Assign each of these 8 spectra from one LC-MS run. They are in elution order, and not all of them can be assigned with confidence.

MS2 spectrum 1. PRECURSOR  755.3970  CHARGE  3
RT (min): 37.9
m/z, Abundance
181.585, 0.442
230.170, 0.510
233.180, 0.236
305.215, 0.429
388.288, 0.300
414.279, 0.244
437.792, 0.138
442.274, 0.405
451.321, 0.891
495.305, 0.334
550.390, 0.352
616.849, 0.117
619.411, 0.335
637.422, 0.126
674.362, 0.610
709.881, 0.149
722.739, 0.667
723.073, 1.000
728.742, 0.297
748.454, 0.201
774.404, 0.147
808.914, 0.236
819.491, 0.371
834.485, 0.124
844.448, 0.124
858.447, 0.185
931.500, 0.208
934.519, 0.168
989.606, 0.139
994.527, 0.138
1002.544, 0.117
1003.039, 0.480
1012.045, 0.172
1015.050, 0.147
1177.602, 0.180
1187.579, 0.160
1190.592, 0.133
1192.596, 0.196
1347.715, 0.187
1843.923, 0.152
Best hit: (tmtpro)-HK(tmtpro)DNEDAES(ph)VK(tmtpro)
Assignment confidence: 99%
Other candidates: nothing close
Explained intensity: 65%
Cleavages seen: 9 of 10
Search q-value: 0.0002
Observed mass: 2263.169 Da
Residues whose order the peaks leave open: N4-E5
Interpreted peaks:
mz,ion
451.321,y1
550.390,y2
442.274,b1
437.792,b2^2+
989.606,b3
495.305,b3^2+
616.849,b5^2+
1347.715,b6
674.362,b6^2+
709.881,b7^2+
774.404,b8^2+
619.411,y3-H3PO4
748.454,y4-H3PO4
819.491,y5-H3PO4
934.519,y6-H3PO4
1177.602,y8-H3PO4
808.914,b9-H3PO4^2+
858.447,b10-H3PO4^2+
414.279,a1
722.739,p-H3PO4^3+
305.215,tag ion
723.073,p-H3PO4^3+ iso1

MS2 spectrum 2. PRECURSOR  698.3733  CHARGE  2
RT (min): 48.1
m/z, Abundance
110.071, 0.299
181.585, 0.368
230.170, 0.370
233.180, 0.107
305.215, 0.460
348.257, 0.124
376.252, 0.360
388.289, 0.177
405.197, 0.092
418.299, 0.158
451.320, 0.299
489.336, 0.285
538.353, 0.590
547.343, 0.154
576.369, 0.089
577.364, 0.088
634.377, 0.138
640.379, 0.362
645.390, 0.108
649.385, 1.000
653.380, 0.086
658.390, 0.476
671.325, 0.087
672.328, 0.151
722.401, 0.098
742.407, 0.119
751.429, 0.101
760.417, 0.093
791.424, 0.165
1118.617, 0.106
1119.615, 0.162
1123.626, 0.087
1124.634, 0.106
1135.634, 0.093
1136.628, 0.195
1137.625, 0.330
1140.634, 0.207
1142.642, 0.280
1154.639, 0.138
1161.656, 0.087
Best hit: (tmtpro)-LESS(ph)GSK(tmtpro)
Assignment confidence: 80%
Other candidates: (tmtpro)-LESSGS(ph)K(tmtpro), probability 5%; (tmtpro)-LES(ph)SGSK(tmtpro), probability 5%
These differ only in where the modification sits.
Source protein: Uncharacterized protein (PF3D7_1332200, A0A5K1K8U2)
Protein positions: 554-560
Observed mass: 1394.732 Da
Interpreted peaks (top candidate):
mz,ion
451.320,y1
538.353,y2
418.299,b1
547.343,b2
634.377,b3
577.364,y3-H2O
751.429,y5-H3PO4
760.417,b5-H3PO4
649.385,p-H3PO4^2+
305.215,tag ion

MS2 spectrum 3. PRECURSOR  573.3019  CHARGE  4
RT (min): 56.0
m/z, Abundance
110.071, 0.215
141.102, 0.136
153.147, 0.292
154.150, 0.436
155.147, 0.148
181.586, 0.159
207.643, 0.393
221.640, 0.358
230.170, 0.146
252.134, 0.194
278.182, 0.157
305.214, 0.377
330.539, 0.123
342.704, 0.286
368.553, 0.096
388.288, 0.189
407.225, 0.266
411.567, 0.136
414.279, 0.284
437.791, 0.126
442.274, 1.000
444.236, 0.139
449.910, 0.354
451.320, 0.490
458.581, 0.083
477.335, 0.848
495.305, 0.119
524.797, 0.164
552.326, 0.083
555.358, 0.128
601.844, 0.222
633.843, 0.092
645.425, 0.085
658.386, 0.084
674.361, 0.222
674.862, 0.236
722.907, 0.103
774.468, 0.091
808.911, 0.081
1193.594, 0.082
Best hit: (tmtpro)-HLEEIS(ph)NM(ox)SERIK(tmtpro)
Assignment confidence: 50%
Other candidates: (tmtpro)-HLEEISNM(ox)S(ph)ERIK(tmtpro), probability 45%
These differ only in where the modification sits.
Source protein: Vacuolar protein sorting-associated protein 46, putative (PF3D7_0906100, Q8I388)
Protein positions: 180-192
Observed mass: 2289.178 Da
Interpreted peaks (top candidate):
mz,ion
451.320,y1
442.274,b1
221.640,b1^2+
555.358,b2
278.182,b2^2+
342.704,b3^2+
407.225,b4^2+
633.843,y8-H3PO4^2+
414.279,a1
110.071,imm(H)
305.214,tag ion

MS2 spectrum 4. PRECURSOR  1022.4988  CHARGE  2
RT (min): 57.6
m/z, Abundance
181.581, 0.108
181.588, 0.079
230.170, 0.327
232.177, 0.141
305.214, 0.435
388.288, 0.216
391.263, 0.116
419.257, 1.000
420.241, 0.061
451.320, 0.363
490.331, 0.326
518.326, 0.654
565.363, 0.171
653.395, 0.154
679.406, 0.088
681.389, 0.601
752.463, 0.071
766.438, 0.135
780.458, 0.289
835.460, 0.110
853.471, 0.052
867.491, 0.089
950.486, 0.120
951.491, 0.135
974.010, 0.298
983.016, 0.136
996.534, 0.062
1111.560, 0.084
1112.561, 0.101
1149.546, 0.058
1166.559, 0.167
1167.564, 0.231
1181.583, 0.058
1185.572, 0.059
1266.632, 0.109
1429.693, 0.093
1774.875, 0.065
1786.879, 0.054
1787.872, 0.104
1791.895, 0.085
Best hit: (tmtpro)-NVYVSEDS(ph)SNNK(tmtpro)
Assignment confidence: 98%
Other candidates: nothing close
Explained intensity: 72%
Cleavages seen: 11 of 11
Source protein: Guanylate cyclase alpha (GCalpha, Q8IHY1)
Protein positions: 584-595
Observed mass: 2042.983 Da
Residues whose order the peaks leave open: none
Interpreted peaks:
mz,ion
451.320,y1
565.363,y2
679.406,y3
766.438,y4
419.257,b1
518.326,b2
681.389,b3
780.458,b4
867.491,b5
996.534,b6
1111.560,b7
835.460,y5-H3PO4
950.486,y6-H3PO4
1166.559,y8-H3PO4
391.263,a1
490.331,a2
653.395,a3
752.463,a4
305.214,tag ion
951.491,y6-H3PO4 iso1
1112.561,b7 iso1
1167.564,y8-H3PO4 iso1

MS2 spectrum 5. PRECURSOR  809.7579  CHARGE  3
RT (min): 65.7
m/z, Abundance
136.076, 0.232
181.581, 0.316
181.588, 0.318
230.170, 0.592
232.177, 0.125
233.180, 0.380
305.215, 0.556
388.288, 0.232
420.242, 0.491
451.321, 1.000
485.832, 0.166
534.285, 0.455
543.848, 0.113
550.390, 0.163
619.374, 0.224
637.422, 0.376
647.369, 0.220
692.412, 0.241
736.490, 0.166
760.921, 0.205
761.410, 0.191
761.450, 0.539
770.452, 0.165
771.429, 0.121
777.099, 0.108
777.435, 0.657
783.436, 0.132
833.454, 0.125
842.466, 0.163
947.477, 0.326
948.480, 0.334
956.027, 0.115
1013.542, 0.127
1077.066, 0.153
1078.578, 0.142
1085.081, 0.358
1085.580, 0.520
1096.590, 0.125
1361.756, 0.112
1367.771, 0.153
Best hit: (tmtpro)-DNINADLS(ph)DDSK(tmtpro)K(tmtpro)
Assignment confidence: 95%
Other candidates: nothing close
Explained intensity: 36%
Cleavages seen: 7 of 12
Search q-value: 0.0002
Source protein: Uncharacterized protein (PF3D7_1327300, A0A5K1K8E0)
Protein positions: 5-17
Observed mass: 2426.252 Da
Residues whose order the peaks leave open: A5-D6, L7-D10, S11-K12
Interpreted peaks:
mz,ion
451.321,y1
485.832,y3^2+
420.242,b1
534.285,b2
647.369,b3
761.410,b4
947.477,b6
619.374,a3
777.099,p-H3PO4^3+
305.215,tag ion
948.480,b6 iso1

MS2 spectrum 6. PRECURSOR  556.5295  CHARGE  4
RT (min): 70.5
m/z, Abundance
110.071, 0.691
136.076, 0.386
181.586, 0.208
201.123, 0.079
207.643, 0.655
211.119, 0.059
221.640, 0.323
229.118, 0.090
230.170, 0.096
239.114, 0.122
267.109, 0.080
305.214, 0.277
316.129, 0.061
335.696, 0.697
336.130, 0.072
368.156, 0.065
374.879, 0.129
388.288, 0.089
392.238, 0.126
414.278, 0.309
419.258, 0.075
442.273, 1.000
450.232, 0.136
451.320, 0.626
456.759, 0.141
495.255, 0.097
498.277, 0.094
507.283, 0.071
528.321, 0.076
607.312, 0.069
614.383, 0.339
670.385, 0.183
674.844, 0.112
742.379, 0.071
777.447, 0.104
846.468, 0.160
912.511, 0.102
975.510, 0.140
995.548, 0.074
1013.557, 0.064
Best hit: (tmtpro)-HLDLETHES(ph)YYK(tmtpro)
Assignment confidence: 99%
Other candidates: nothing close
Explained intensity: 79%
Cleavages seen: 8 of 11
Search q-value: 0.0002
Source protein: Uncharacterized protein (PF3D7_1207000, Q8I5X5)
Protein positions: 245-256
Observed mass: 2222.089 Da
Residues whose order the peaks leave open: L2-D3, H7-S9
Interpreted peaks:
mz,ion
451.320,y1
614.383,y2
777.447,y3
442.273,b1
221.640,b1^2+
670.385,b3
335.696,b3^2+
392.238,b4^2+
912.511,b5
456.759,b5^2+
1013.557,b6
507.283,b6^2+
846.468,y4-H3PO4
975.510,y5-H3PO4
607.312,y7-H3PO4^2+
995.548,b6-H2O
498.277,b6-H2O^2+
674.844,b9-H3PO4^2+
414.278,a1
201.123,internal-LD-CO
211.119,internal-TH-CO
229.118,internal-LD
239.114,internal-TH
267.109,internal-HE
368.156,internal-ETH
110.071,imm(H)
136.076,imm(Y)
305.214,tag ion

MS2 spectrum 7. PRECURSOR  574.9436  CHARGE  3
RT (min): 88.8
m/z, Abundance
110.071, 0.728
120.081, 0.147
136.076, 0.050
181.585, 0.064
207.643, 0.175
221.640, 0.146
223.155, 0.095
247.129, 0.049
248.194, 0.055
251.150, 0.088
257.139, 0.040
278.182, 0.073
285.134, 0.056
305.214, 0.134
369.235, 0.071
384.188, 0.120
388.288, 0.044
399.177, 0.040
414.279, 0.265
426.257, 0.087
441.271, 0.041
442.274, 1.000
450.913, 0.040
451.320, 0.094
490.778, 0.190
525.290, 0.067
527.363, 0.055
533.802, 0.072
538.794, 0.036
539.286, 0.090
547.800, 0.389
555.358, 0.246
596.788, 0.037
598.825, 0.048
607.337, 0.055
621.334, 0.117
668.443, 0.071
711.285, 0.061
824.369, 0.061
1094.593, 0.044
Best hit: (tmtpro)-HILS(ph)NENFHID
Assignment confidence: 99%
Other candidates: nothing close
Explained intensity: 80%
Cleavages seen: 6 of 10
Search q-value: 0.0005
Source protein: Intimal thickness related receptor IRP domain-containing protein (PF3D7_1472300, Q8IKB5)
Protein positions: 525-535
Observed mass: 1721.809 Da
Residues whose order the peaks leave open: S4-N7, I10-D11
Interpreted peaks:
mz,ion
247.129,y2
384.188,y3
442.274,b1
221.640,b1^2+
555.358,b2
278.182,b2^2+
668.443,b3
596.788,b7^2+
369.235,b4-H3PO4^2+
426.257,b5-H3PO4^2+
490.778,b6-H3PO4^2+
1094.593,b7-H3PO4
547.800,b7-H3PO4^2+
621.334,b8-H3PO4^2+
414.279,a1
527.363,a2
223.155,internal-HI-CO
251.150,internal-HI
257.139,internal-FH-CO
285.134,internal-FH
399.177,internal-NFH
110.071,imm(H)
120.081,imm(F)
305.214,tag ion

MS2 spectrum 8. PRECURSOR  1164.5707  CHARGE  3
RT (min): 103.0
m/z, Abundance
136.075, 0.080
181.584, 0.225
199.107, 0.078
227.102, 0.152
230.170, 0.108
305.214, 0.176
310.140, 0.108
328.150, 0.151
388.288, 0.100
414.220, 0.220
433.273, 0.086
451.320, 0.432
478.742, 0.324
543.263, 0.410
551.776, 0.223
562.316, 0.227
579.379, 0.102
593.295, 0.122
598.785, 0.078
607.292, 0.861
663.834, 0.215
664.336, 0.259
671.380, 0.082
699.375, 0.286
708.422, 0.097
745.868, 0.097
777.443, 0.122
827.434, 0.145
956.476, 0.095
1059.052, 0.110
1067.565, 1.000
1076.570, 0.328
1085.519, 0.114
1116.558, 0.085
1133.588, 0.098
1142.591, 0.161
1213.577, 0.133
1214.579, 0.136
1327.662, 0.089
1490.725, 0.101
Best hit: (tmtpro)-QEHQEEQIYLPETFALNNQS(ph)EQK(tmtpro)
Assignment confidence: 98%
Other candidates: nothing close
Explained intensity: 65%
Cleavages seen: 11 of 22
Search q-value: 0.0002
Source protein: Ras-related protein RAB7 (PF3D7_0903200, C0H516)
Protein positions: 177-199
Observed mass: 3490.690 Da
Residues whose order the peaks leave open: Y9-S20
Interpreted peaks:
mz,ion
451.320,y1
579.379,y2
708.422,y3
433.273,b1
562.316,b2
699.375,b3
827.434,b4
414.220,b4^2+
956.476,b5
478.742,b5^2+
1085.519,b6
543.263,b6^2+
1213.577,b7
607.292,b7^2+
663.834,b8^2+
777.443,y4-H3PO4
1133.588,y7-H3PO4
671.380,a3
199.107,internal-PE-CO
227.102,internal-PE
310.140,internal-PET-H2O
328.150,internal-PET
136.075,imm(Y)
305.214,tag ion
664.336,b8^2+ iso1
1214.579,b7 iso1

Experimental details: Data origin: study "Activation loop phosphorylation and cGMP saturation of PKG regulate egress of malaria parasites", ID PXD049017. The specimen is from Plasmodium falciparum 3D7. The study examines how stimulation loop phosphorylation (T695) and cGMP binding regulate the Plasmodium falciparum cGMP-dependent protein kinase PKG during egress. Schizonts from a PKG-GFP control line and rapamycin-treated T695A and T695E mutant lines were synchronised with compound 2, released for 15 minutes, and profiled by TMTpro 18-plex phosphoproteomics. All conditions are mixed in each run. Enzyme used for proteolysis: trypsin. The fragmentation method was HCD, and the measurements were made on Orbitrap Eclipse.